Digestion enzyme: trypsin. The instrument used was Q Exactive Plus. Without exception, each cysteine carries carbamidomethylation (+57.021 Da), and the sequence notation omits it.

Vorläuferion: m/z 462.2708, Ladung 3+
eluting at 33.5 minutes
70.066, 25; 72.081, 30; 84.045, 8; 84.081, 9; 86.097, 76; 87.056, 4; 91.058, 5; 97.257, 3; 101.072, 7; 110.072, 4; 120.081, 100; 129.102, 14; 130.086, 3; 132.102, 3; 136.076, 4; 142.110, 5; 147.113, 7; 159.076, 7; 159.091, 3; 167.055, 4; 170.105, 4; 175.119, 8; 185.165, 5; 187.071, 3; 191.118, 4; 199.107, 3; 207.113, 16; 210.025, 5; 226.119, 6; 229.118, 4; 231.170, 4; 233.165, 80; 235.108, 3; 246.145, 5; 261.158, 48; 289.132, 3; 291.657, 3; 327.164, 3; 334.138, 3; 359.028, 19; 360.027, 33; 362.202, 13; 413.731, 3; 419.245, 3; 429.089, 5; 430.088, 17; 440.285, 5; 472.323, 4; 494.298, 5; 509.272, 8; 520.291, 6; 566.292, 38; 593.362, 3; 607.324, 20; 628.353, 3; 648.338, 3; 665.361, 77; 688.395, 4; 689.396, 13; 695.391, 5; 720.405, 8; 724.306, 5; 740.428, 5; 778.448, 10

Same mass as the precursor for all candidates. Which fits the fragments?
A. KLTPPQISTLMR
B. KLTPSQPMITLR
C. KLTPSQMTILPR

A
Matched b and y ions per candidate: 6 for A, 2 for B and 2 for C.

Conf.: 0.99
Ion assignments:
m/z 70.066: Imm-P
m/z 84.045: Imm-Q-NH3
m/z 84.081: Imm-K-NH3
m/z 86.097: Imm-L/I
m/z 101.072: Imm-Q
m/z 175.119: y1
m/z 289.132: y2-NH3
m/z 419.245: y3
m/z 440.285: b4
m/z 520.291: y4
m/z 607.324: y5
m/z 720.405: y6